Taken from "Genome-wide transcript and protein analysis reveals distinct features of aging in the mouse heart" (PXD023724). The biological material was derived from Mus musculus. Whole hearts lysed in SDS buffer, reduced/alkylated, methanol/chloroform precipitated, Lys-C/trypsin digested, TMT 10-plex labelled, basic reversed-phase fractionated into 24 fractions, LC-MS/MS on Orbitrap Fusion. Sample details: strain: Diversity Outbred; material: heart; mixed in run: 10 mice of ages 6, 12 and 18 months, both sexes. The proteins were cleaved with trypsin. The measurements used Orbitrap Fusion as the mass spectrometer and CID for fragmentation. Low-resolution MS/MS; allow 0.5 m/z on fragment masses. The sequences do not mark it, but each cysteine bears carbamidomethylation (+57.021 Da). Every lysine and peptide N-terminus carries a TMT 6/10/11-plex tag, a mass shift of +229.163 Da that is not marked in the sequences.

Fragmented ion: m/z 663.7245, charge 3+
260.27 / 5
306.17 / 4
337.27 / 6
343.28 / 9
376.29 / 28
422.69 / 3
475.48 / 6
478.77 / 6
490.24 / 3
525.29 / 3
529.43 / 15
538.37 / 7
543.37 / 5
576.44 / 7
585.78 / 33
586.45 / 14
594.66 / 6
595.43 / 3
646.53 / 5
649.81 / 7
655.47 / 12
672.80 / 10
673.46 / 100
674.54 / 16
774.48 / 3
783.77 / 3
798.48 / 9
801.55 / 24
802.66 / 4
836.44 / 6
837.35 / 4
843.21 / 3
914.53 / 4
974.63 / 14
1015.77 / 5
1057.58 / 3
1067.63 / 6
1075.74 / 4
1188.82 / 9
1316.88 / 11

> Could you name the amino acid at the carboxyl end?
Lysine, written K.

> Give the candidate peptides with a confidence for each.
#1 DTTVQSLTLQPTVK: 0.99

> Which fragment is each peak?
376.29 = y1; 475.48 = y2; 576.44 = y3; 673.46 = y4; 337.27 = y4^2; 801.55 = y5; 914.53 = y6; 1015.77 = y7; 672.80 = y10^2; 646.53 = b4; 774.48 = b5; 974.63 = b7; 1075.74 = b8; 538.37 = b8^2; 1188.82 = b9; 1316.88 = b10; 655.47 = y4-H2O; 478.77 = b7-H2O^2; 1057.58 = b8-H2O; 585.78 = b9-H2O^2; 798.48 = b13-H2O^2; 529.43 = b3-H2O or b8-H2O^2; 674.54 = y4 isotope; 802.66 = y5 isotope